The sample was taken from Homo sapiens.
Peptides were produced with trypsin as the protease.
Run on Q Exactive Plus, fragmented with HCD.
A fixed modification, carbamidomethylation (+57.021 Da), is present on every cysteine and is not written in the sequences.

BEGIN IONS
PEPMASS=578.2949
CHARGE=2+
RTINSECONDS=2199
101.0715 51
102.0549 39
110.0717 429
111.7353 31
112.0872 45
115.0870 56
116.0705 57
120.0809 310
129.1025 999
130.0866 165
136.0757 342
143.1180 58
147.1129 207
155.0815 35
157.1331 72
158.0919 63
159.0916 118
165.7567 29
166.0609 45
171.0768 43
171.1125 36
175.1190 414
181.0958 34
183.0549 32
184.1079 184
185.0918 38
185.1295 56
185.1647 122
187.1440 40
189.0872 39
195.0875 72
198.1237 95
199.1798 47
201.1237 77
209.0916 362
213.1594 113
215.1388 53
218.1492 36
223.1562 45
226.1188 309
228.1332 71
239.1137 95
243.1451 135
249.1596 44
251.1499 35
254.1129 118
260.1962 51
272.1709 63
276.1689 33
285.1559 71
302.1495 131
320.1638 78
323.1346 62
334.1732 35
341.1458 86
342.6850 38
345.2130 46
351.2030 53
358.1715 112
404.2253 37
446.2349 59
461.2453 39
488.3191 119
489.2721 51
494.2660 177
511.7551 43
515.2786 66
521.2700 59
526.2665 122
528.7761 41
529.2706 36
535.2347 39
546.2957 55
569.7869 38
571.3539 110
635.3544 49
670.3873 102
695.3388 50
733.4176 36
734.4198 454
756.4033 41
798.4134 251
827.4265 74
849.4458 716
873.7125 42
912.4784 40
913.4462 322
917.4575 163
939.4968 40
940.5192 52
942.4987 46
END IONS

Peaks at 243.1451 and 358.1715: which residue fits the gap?
Gap: 115.0264 | Match: aspartate (D) | Residue mass: 115.0269

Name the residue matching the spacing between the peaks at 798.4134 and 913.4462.
Observed 115.0328, residue mass 115.0269, matched to aspartate (D).

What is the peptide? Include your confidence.
NKDYM[Oxidation]SIIR
How sure: near certain, 99%

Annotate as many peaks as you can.
175.1190 y1 | 488.3191 y4 | 635.3544 y5 | 798.4134 y6 | 913.4462 y7 | 521.2700 y8^2 | 243.1451 b2 | 358.1715 b3 | 158.0919 y1-NH3 | 571.3539 y5-CH4SO | 734.4198 y6-CH4SO | 849.4458 y7-CH4SO | 489.2721 y8-CH4SO^2 | 226.1188 b2-NH3 | 341.1458 b3-NH3 | 546.2957 precursor-CH4SO^2 | 569.7869 precursor-NH3^2 | 461.2453 int. M[Oxidation]SII | 112.0872 imm R-NH3 | 136.0757 imm Y

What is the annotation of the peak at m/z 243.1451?
m/z 243.1451 is labelled b2, which refers to the first 2 residues (NK), charge 1+.

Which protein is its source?
Bifunctional UDP-N-acetylglucosamine 2-epimerase/N-acetylmannosamine kinase (GNE, Q9Y223), residues 194 to 202.

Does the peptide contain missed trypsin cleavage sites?
Missed sites: 1, after K2.